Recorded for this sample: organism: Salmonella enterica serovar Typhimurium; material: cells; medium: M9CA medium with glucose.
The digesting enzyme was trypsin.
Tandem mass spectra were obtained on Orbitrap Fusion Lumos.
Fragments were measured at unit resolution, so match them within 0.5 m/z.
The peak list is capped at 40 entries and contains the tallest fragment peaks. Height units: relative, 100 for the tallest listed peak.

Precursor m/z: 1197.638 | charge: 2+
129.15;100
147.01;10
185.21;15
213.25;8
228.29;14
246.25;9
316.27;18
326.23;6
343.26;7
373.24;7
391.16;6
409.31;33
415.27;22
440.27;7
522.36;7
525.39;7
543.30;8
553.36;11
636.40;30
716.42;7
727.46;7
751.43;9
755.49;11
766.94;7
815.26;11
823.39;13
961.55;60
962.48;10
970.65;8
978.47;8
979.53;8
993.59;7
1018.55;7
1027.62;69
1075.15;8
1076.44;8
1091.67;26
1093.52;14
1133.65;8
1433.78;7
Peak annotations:
m/z 147.01: y1+ +K
m/z 246.25: y2+ +V
m/z 409.31: y3+ +Y
m/z 522.36: y4+ +I
m/z 636.40: y5+ +N
m/z 751.43: y6+ +D
m/z 961.55: y8+ +PL
m/z 1076.44: y9+ +D
m/z 1027.62: y18++
m/z 1091.67: y19++ +K
m/z 213.25: b2+ +LV
m/z 755.49: b6+
m/z 1133.65: b10+
m/z 1433.78: b13+ +GKD
m/z 993.59: b18++
m/z 1075.15: b19++ +Y
m/z 129.15: y1-H2O+
m/z 228.29: y2-H2O+
m/z 391.16: y3-H2O+
m/z 1018.55: y18-H2O++
m/z 185.21: a2+
m/z 727.46: a6+
m/z 962.48: y8+ iso1
Peptide candidates: {"LVKPW[Dioxidation]VGGYTGKDPLDNIYVK": 0.85}
Chemical formula: C112H172N26O32; Matched intensity: 74%; Bonds covered: 12 of 20